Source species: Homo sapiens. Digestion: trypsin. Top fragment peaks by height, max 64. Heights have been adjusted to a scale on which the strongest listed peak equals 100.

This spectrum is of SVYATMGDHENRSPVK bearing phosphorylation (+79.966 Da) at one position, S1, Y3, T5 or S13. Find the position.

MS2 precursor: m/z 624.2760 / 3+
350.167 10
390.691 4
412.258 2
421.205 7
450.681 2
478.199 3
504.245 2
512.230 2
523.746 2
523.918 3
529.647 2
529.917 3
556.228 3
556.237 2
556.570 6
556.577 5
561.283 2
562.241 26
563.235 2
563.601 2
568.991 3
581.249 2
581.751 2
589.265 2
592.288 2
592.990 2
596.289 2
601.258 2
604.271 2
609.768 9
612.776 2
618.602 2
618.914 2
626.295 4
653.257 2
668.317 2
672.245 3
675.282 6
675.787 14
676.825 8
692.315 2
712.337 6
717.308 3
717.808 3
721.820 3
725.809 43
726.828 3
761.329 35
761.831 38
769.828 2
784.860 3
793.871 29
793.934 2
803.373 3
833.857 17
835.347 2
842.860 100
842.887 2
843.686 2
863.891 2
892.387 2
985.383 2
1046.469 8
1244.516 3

ion(s): y10(2+) at 609.768, y11(2+) at 675.282 and y8 at 1046.469 | fits: S13 | does not fit: T5. The ion evidence from b3 at 350.167, y12(2+) at 725.809 and y13(2+) at 761.329 matches a modified S13 and not a modification on Y3. With the modification on S13 there is a fit to y12(2+) at 725.809, y13(2+) at 761.329 and y14(2+) at 842.860; with it on S1 there is not. site: S13 | peptide: SVYATMGDHENRS[Phospho]PVK.

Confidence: high
Interpreted peaks: b3 at 350.167, y6(2+) at 390.691, y4-H3PO4 at 412.258, b4 at 421.205, b5-H2O at 504.245, y8(2+) at 523.746, y14(3+) at 562.241, y9(2+) at 581.249, y9(2+) iso1 at 581.751, y10-NH3(2+) at 601.258, y10(2+) at 609.768, parent-NH3(3+) at 618.602, y11-H3PO4(2+) at 626.295, y11(2+) at 675.282, y12-H3PO4(2+) at 676.825, b7-H2O at 692.315, y13-H3PO4(2+) at 712.337, y12-NH3(2+) at 717.308, y12-NH3(2+) iso1 at 717.808, y12(2+) at 725.809, y13(2+) at 761.329, y13(2+) iso1 at 761.831, y14-H3PO4(2+) at 793.871, y14-H2O(2+) at 833.857, y14(2+) at 842.860, y15(2+) at 892.387, y8 at 1046.469